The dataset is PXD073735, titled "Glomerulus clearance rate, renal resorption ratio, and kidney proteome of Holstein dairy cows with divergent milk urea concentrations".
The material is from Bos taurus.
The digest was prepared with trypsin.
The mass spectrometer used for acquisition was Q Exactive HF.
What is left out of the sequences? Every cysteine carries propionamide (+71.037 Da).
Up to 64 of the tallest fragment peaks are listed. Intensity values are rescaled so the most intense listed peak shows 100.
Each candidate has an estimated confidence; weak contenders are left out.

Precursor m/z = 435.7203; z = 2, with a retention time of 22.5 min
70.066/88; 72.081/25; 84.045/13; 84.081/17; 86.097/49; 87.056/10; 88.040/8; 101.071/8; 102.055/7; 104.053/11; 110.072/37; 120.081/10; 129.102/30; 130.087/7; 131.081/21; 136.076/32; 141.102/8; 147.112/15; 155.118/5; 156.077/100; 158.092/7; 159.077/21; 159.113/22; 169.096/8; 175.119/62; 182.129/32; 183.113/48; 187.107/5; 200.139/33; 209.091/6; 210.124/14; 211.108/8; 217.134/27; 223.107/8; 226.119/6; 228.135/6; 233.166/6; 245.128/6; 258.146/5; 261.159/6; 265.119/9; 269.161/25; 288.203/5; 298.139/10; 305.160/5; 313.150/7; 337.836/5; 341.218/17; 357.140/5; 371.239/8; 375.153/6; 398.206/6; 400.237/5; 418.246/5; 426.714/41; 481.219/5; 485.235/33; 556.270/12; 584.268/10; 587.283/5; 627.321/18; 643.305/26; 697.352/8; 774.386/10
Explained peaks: [(72.081, "immonium V"), (84.045, "immonium E-H2O"), (86.097, "immonium L/I"), (101.071, "a1"), (102.055, "immonium E"), (110.072, "immonium H"), (131.081, "int(SA-CO)"), (156.077, "y1"), (159.077, "int(SA)"), (159.113, "int(VS-CO)"), (169.096, "int(VS-H2O)"), (187.107, "int(VS)"), (200.139, "a2"), (210.124, "b2-H2O"), (211.108, "b2-NH3"), (228.135, "b2"), (258.146, "int(VSA)"), (269.161, "y2"), (298.139, "b3-NH3"), (313.150, "y6-H2O^2"), (375.153, "int(SASE)"), (398.206, "y3"), (426.714, "p-H2O^2"), (485.235, "y4"), (556.270, "y5"), (584.268, "b6-H2O"), (643.305, "y6"), (697.352, "b7-H2O")]
Call: QVSASELH (prob. 0.99)
Mods: none
Error: +2.0 ppm
Share of listed intensity explained: 50%
Bond coverage: 6 of 7
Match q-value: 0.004
Source protein: Epiplakin 1 (EPPK1, A0A3Q1LMV9)
Measured neutral mass: 869.426 Da
Termini: one end was not made by the enzyme
Residues whose order the peaks leave open: Q1-V2